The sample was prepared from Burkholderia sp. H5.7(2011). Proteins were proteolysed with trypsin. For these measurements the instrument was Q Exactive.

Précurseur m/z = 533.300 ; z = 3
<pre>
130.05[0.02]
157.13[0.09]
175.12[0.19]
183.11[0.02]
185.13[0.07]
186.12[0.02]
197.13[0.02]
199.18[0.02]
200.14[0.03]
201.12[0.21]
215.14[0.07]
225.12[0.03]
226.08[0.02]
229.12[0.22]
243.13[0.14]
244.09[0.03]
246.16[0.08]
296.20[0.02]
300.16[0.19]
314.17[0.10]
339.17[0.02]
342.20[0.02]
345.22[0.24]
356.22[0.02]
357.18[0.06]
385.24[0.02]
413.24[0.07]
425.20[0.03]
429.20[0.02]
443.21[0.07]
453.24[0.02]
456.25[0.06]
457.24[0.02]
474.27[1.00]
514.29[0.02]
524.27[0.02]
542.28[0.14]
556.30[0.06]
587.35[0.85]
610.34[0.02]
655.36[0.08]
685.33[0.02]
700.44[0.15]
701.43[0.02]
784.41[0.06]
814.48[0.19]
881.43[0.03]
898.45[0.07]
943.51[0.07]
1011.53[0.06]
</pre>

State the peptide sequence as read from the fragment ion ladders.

With m/z 533.300 and charge 3+, the precursor has a neutral mass of 1596.878 Da.

Beginning at water plus a proton (19.018), read the y ions from the C-terminus:
y1 175.12: +156.10 = R
y2 246.16: +71.04 = A
y3 345.22: +99.06 = V
y4 474.27: +129.05 = E
y5 587.35: +113.08 = L/I
y6 700.44: +113.09 = L/I
y7 814.48: +114.04 = N
y8 943.51: +129.03 = E
The gap from the last y ion to the whole peptide (MH+) is 654.38, which corresponds to a stretch of undetermined residues

b series, N-terminal end first, starting from the mass of a proton (1.007):
b2 229.12: +228.11 = a gap that may be D + L/I, or E + V, or M + P (this step gives no order)
b3 300.16: +71.04 = A
b4 413.24: +113.08 = L/I
b5 542.28: +129.04 = E
b6 655.36: +113.08 = L/I
b7 784.41: +129.05 = E
b8 898.45: +114.04 = N
b9 1011.53: +113.08 = L/I

Together the steps give [228.11 Da]ALELENLLEVAR, with each open stretch written as its mass. Read L as L or I.

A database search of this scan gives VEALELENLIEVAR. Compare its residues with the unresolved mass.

228.11 Da is VE, whose residues add up to 228.111.
Total: 1596.872 Da calculated, 1596.878 Da from the precursor.

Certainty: almost certain
Assignments: 157.13 = int. AL-28 | 175.12 = y1 | 185.13 = int. AL | 201.12 = a2 | 215.14 = int. LE-28 | 225.12 = int. LE-18 | 226.08 = int. EN-18 | 229.12 = b2 | 243.13 = int. LE | 244.09 = int. EN | 246.16 = y2 | 300.16 = b3 | 314.17 = int. EAL | 342.20 = y6-17^2+ | 345.22 = y3 | 356.22 = int. LEL | 357.18 = int. LEN | 385.24 = a4 | 413.24 = b4 | 443.21 = int. EALE | 456.25 = y4-18 | 457.24 = y4-17 | 474.27 = y4 | 514.29 = a5 | 524.27 = b5-18 | 542.28 = b5 | 587.35 = y5 | 655.36 = b6 | 700.44 = y6 | 784.41 = b7 | 814.48 = y7 | 881.43 = b8-17 | 898.45 = b8 | 943.51 = y8 | 1011.53 = b9